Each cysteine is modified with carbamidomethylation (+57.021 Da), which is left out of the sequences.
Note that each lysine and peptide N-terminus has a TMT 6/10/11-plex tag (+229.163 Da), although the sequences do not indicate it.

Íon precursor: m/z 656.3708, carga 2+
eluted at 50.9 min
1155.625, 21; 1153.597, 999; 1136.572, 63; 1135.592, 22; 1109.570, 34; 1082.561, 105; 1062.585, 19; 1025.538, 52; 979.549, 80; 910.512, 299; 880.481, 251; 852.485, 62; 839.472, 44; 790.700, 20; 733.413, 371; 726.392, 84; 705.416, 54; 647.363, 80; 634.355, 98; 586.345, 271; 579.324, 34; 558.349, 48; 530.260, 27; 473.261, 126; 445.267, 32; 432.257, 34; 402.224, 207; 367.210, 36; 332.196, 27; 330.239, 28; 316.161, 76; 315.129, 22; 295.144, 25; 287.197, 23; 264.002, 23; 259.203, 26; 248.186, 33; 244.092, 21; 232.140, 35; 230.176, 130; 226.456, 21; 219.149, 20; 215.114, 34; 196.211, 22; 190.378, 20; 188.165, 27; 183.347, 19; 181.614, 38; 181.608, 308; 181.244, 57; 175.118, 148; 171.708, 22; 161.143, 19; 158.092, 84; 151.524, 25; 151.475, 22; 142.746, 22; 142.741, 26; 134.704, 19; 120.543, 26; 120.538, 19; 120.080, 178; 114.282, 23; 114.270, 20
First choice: GDAIFFVTGR
P(correct): 0.99
Chemical formula: C58[13C]4H95N14[15N]O16
Precursor error: +6.5 ppm
Cleavages seen: 9 of 9
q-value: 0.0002
Source protein: Class B acid phosphatase (aphA, P0AE22)
Organism: Escherichia coli
Neutral mass: 1310.727 Da
Residues the ladder does not order: none
Labelled peaks: imm F 120.080, y1-17 158.092, y1 175.118, y2-17 215.114, y2 232.140, int FF 295.144, y3-17 316.161, int AIF 332.196, b2 402.224, y4 432.257, a3 445.267, b3 473.261, a4 558.349, y5 579.324, b4 586.345, p-18^2 647.363, a5 705.416, y6 726.392, b5 733.413, y7 839.472, a6 852.485, b6 880.481, y8 910.512, b7 979.549, y9 1025.538, b8-18 1062.585

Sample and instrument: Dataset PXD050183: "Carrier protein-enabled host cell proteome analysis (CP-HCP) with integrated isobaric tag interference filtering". The sample was prepared from Escherichia coli. The study tests how a high-abundance recombinant protein (BSA) interferes with quantification of E. coli host cell proteins in TMT-multiplexed carrier-proteome experiments. It compares MS2 and MS3 (SPS with real-time search) acquisition methods and introduces an interference detection channel to flag co-isolation and co-fragmentation. Experimental condition: strain: DH5-alpha; material: cell lysate digest; medium: LB broth. Digestion: trypsin. Note that the data were acquired on Orbitrap Fusion with HCD fragmentation.